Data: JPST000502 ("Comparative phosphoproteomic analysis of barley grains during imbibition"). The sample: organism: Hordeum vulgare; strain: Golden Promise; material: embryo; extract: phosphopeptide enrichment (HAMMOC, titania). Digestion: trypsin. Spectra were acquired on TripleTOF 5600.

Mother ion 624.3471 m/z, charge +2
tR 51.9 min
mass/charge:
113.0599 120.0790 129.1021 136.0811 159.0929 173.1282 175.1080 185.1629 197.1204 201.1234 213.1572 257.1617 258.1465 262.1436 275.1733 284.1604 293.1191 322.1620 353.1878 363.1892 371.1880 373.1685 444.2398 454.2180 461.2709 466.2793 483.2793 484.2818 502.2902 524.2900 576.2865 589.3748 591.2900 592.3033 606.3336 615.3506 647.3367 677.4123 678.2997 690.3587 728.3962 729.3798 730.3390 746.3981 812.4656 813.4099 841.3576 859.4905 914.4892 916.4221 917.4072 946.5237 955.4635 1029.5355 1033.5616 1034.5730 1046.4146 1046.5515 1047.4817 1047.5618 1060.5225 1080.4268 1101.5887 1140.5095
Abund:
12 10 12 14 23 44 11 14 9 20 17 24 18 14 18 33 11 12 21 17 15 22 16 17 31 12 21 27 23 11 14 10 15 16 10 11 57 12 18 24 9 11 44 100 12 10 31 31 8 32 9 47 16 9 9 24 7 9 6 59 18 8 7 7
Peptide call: SLTSIVADSVQK
Certainty: firm, 99%
Elemental formula: C53H94N14O20
Precursor error: +2.2 ppm
Cleavages seen: 8 of 11
Observed mass: 1246.680 Da
Identified fragments: 275.1733 y2 | 461.2709 y4 | 647.3367 y6 | 746.3981 y7 | 859.4905 y8 | 946.5237 y9 | 1047.5618 y10 | 524.2900 y10^2+ | 201.1234 b2 | 502.2902 b5 | 1101.5887 b11 | 129.1021 y1-H2O | 257.1617 y2-H2O | 258.1465 y2-NH3 | 444.2398 y4-NH3 | 728.3962 y7-H2O | 729.3798 y7-NH3 | 284.1604 b3-H2O | 371.1880 b4-H2O | 484.2818 b5-H2O | 173.1282 a2 | 615.3506 precursor-H2O^2+